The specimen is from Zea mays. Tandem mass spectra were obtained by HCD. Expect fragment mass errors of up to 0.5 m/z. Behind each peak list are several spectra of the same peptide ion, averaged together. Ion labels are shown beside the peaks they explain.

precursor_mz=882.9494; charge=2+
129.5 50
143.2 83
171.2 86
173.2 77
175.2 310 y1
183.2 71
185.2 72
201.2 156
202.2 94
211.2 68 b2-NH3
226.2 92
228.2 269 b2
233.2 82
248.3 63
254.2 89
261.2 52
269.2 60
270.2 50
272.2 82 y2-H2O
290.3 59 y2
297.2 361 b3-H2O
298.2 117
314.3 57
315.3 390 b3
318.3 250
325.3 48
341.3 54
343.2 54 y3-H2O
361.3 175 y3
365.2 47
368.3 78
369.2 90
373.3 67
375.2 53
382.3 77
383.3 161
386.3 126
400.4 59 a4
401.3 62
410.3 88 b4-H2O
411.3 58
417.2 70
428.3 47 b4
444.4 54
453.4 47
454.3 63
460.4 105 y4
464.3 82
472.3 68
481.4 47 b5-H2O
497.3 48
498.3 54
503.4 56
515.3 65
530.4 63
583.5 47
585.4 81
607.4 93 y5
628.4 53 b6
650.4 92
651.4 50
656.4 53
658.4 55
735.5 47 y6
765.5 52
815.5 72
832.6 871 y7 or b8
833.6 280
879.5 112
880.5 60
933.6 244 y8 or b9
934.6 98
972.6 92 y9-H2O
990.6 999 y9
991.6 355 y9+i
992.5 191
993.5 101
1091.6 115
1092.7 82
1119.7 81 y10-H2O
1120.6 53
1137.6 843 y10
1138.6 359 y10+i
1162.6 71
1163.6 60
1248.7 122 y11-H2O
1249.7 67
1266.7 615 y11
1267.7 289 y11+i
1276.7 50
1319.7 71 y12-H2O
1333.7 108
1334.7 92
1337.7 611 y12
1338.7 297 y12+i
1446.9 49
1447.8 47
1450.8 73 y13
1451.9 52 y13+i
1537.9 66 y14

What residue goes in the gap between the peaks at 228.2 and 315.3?
gap=87.1; residue=serine (S); residue mass=87.0

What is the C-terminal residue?
Residue: arginine (R).

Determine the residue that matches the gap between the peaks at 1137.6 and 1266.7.
The interval measures 129.1 and matches glutamate (E), residue mass 129.0.

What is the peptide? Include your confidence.
1. LNSLAEFGTPQFVADR (confidence 0.99)

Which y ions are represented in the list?
y1, y2, y3, y4, y5, y6, y9, y10, y11, y12, y13 and y14.